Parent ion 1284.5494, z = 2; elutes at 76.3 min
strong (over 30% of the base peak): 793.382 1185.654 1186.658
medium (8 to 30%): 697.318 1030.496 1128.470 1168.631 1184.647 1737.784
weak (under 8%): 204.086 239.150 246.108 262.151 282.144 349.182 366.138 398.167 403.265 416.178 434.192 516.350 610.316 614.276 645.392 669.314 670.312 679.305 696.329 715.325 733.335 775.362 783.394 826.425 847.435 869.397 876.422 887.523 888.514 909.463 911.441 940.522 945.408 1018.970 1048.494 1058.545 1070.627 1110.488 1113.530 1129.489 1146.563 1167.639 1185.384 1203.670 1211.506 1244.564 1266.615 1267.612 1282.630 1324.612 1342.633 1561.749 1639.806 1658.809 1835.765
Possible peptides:
  SGTSTPTTPGSTAIT[+79.9663]PGT[+79.9663]PPSYSSR	strong
Modifications: phosphorylation on T15 and phosphorylation on T18
Theoretical neutral mass: 2567.0830 Da
Error: +0.5 ppm
Intensity explained: 40%
Neutral mass: 2567.084 Da
Peak annotations: 262.15 y2 +SR, 349.18 y3 +S, 696.33 y6 +PSY, 793.38 y7 +P, 1128.47 y10 +PGT[+79.9663], 1835.77 y17, 246.11 b3 +SGT, 434.19 b5 +ST, 733.34 b8 +PTT, 679.31 y6-NH3, 876.42 y8-H3PO4, 1030.50 y10-H3PO4, 1211.51 y11-H3PO4, 1737.78 y17-H3PO4, 1018.97 y20-H3PO4 2+, 416.18 b5-H2O, 614.28 b7-H2O, 715.33 b8-H2O, 869.40 b10-H2O, 282.14 internal PPS

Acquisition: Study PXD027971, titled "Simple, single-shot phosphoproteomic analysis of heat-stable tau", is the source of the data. Organisms in this study: Macaca mulatta and Rattus norvegicus. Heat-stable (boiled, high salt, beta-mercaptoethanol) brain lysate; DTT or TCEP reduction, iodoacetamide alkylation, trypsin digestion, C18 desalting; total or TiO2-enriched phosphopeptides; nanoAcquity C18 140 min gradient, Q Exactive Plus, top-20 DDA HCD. The proteins underwent trypsin digestion.